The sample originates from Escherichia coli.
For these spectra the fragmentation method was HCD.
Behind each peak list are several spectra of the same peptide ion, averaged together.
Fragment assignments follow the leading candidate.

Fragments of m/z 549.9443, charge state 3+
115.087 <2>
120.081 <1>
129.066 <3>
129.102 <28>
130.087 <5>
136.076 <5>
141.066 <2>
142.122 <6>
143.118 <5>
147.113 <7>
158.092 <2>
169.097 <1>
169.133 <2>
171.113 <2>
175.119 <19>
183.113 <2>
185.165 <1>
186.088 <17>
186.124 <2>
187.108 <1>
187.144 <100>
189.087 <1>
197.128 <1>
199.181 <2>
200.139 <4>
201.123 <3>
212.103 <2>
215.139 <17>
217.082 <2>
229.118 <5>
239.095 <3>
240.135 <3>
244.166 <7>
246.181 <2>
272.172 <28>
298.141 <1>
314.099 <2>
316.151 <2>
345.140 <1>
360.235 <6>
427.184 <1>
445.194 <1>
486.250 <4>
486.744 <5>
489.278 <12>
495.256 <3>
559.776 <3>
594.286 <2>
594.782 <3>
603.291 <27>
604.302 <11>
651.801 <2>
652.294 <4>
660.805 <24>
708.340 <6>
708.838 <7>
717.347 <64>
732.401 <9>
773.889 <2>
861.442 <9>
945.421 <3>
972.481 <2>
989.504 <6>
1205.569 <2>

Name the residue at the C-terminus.
That is arginine (R).

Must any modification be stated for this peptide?
Nope.

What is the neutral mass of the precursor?
Result 1646.811 Da; calc: (m/z − 1.00728) × 3.

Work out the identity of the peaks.
y1 175.119, y3 360.235, y4 489.278, y5 604.302, y6 732.401, y7 861.442, y8 989.504, y8^2+ 495.256, y9^2+ 559.776, y10 1205.569, y10^2+ 603.291, y11^2+ 660.805, y12^2+ 717.347, y13^2+ 773.889, b2 215.139, y1-NH3 158.092, y8-NH3 972.481, y8-H2O^2+ 486.250, y8-NH3^2+ 486.744, y10-H2O^2+ 594.286, y10-NH3^2+ 594.782, y11-H2O^2+ 651.801, y11-NH3^2+ 652.294, y12-H2O^2+ 708.340, y12-NH3^2+ 708.838, b2-H2O 197.128, a2 187.144, GK internal 186.124, SE-CO internal 189.087, LD-CO internal 201.123, SE internal 217.082, LD internal 229.118, LDS-H2O internal 298.141, LDS internal 316.151, SEQ internal 345.140, LDSE internal 445.194

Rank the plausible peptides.
TILDSEQEKDEGKR, 99%

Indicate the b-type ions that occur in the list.
b2.

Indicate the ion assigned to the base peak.
Peak m/z 187.144 -> a2: the first 2 residues (TI), charge 1+, minus CO.